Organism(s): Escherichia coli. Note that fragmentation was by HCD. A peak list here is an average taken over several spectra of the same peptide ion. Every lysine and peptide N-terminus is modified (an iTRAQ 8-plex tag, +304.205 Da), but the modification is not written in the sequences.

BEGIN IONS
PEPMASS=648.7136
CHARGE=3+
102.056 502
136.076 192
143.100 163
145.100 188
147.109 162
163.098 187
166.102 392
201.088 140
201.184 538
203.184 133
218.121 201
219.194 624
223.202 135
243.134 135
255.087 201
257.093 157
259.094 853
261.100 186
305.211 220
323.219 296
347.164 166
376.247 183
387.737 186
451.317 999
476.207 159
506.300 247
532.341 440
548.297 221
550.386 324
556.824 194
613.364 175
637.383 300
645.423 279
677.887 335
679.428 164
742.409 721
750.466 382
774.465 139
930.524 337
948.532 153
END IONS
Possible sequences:
* AGVLESSFVAEVK, 99%
Modified residues: only the fixed ones; Elemental formula: C74[13C]14H146N20[15N]2O26; Matched intensity: 35%; Backbone bonds with an ion: 9 of 12; Source protein: Ketol-acid reductoisomerase (NADP(+)) (ilvC, P05793); Protein positions: 203-215; Taxon: Escherichia coli
Explained peaks: y1 (451.317); y2 (550.386); y3 (679.428); y4 (750.466); b1 (376.247); b3 (532.341); b4 (645.423); b5 (774.465); b7 (948.532); b7-18 (930.524); imm E (102.056); intact tag (305.211)